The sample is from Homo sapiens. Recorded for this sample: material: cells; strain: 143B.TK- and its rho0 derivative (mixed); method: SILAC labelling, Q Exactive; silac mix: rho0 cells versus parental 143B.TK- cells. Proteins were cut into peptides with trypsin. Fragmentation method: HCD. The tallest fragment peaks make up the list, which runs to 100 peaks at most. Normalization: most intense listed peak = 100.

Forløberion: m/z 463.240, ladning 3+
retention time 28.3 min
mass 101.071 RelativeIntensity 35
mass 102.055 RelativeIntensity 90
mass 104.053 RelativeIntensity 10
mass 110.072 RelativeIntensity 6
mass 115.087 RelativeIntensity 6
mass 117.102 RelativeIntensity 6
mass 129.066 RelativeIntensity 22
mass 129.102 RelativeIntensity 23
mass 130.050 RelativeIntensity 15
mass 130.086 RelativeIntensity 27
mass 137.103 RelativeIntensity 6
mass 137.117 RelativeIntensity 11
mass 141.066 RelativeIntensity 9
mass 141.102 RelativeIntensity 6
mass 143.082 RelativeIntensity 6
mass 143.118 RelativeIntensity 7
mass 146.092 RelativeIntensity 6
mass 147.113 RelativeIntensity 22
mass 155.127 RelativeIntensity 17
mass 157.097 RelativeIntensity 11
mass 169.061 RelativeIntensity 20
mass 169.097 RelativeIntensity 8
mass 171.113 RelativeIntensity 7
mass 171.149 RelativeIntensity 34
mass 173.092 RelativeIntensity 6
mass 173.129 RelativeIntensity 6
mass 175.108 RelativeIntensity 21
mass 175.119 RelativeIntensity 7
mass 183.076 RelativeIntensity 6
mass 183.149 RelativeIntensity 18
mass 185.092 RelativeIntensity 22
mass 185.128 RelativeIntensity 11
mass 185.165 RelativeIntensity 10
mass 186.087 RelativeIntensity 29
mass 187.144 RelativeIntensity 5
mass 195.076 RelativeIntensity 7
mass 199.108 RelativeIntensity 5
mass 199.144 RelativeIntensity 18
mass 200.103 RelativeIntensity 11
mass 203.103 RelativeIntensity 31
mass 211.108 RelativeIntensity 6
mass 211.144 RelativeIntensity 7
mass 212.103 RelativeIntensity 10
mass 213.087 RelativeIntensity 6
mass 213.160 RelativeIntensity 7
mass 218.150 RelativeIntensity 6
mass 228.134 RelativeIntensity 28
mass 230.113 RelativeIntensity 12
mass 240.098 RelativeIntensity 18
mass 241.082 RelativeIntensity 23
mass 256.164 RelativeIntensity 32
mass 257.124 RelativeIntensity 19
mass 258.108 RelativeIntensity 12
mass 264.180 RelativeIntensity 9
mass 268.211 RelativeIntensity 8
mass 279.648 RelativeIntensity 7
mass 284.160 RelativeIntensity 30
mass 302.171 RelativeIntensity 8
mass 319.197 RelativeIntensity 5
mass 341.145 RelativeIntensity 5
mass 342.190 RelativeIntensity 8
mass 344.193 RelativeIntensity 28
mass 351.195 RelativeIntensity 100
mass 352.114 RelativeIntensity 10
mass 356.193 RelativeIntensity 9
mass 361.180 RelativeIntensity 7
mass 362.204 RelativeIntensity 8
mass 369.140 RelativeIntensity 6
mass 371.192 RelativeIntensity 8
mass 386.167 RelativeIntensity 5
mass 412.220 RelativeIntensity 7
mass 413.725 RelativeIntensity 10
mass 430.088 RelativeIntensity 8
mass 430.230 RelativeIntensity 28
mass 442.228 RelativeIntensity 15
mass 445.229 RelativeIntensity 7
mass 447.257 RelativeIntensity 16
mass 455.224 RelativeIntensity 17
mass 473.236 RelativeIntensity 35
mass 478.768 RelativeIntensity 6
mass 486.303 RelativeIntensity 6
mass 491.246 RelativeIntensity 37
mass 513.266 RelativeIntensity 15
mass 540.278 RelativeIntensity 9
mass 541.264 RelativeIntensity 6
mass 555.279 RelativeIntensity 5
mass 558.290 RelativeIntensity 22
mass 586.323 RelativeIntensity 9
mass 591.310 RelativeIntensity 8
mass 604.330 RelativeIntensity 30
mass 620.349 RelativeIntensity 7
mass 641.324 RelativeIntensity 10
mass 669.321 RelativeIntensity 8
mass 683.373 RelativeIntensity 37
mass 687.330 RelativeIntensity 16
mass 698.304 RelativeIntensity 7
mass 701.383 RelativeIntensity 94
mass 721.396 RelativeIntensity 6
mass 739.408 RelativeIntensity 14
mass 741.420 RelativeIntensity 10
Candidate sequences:
1. TTVQQEPLESGAK | 0.99
Intensity explained: 61%
Protein's organism: Homo sapiens
Observed mass: 1386.698 Da
Stretches of unproven order: S10-G11
Annotation: 147.113 = y(1) +K, 218.150 = y(2) +A, 362.204 = y(4) +SG, 491.246 = y(5) +E, 604.330 = y(6) +L, 701.383 = y(7) +P, 351.195 = y(7)++, 203.103 = b(2) +TT, 302.171 = b(3) +V, 430.230 = b(4) +Q, 558.290 = b(5) +Q, 687.330 = b(6) +E, 129.102 = y(1)-H2O, 130.086 = y(1)-NH3, 344.193 = y(4)-H2O, 173.092 = y(4)-NH3++, 473.236 = y(5)-H2O, 586.323 = y(6)-H2O, 683.373 = y(7)-H2O, 342.190 = y(7)-H2O++, 185.092 = b(2)-H2O, 284.160 = b(3)-H2O, 412.220 = b(4)-H2O, 540.278 = b(5)-H2O, 541.264 = b(5)-NH3, 669.321 = b(6)-H2O, 175.108 = a(2), 129.066 = GA internal, 183.149 = PL-CO internal, 211.144 = PL internal, 228.134 = VQ internal, 230.113 = QE-CO internal, 240.098 = QE-H2O internal, 257.124 = QQ internal, 258.108 = QE internal, 356.193 = VQQ internal, 386.167 = QQE internal, 555.279 = PLESGA internal, 101.071 = Q immonium, 102.055 = E immonium